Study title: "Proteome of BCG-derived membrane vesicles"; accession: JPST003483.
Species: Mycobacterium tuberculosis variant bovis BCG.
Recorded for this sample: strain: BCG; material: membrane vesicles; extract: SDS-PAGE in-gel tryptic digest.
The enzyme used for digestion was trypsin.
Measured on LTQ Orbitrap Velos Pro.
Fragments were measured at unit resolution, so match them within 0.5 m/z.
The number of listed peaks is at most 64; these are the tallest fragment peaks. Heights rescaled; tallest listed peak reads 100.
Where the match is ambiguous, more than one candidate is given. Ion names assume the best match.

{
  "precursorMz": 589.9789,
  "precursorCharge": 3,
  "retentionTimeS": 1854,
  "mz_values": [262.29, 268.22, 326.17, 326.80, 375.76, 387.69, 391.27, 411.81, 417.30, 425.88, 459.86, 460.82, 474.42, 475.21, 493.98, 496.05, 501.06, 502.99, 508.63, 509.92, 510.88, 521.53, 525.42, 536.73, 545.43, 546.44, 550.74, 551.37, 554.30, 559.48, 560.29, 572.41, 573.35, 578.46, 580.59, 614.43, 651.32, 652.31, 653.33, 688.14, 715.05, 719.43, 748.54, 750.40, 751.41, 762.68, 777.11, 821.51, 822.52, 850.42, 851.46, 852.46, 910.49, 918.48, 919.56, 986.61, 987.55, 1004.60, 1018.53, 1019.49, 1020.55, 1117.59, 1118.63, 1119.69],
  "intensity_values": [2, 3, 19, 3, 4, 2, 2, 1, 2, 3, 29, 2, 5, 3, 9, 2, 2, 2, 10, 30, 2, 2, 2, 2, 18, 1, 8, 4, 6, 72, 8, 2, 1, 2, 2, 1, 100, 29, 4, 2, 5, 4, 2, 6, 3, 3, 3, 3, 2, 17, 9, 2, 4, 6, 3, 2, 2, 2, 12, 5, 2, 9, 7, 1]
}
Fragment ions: 262.29 y2 +SR | 554.30 y4 +YE | 651.32 y5 +P | 326.17 y5^2+ | 750.40 y6 +V | 375.76 y6^2+ | 821.51 y7 +A | 918.48 y8 +P | 459.86 y8^2+ | 525.42 y9^2+ +M | 719.43 b7 | 850.42 b8 +M | 425.88 b8^2+ | 1018.53 b10 +PA | 1117.59 b11 +V | 559.48 b11^2+ | 509.92 b10^2+ or y13^3+ | 652.31 y5 isotope | 751.41 y6 isotope | 822.52 y7 isotope | 851.46 b8 isotope | 919.56 y8 isotope | 1019.49 b10 isotope | 1118.63 b11 isotope
Proposed sequence: AVAHIINMPAVPYESR, probability 99%
Modified residues: none
Error: +0.6 ppm
Matched intensity: 74%
Bond coverage: 7 of 15
Source protein: Alpha-1,4-glucan:maltose-1-phosphate maltosyltransferase (glgE, P9WQ17)
Residues: 679-694
Measured neutral mass: 1766.915 Da
Residues whose order the peaks leave open: A1-N7, Y13-E14, S15-R16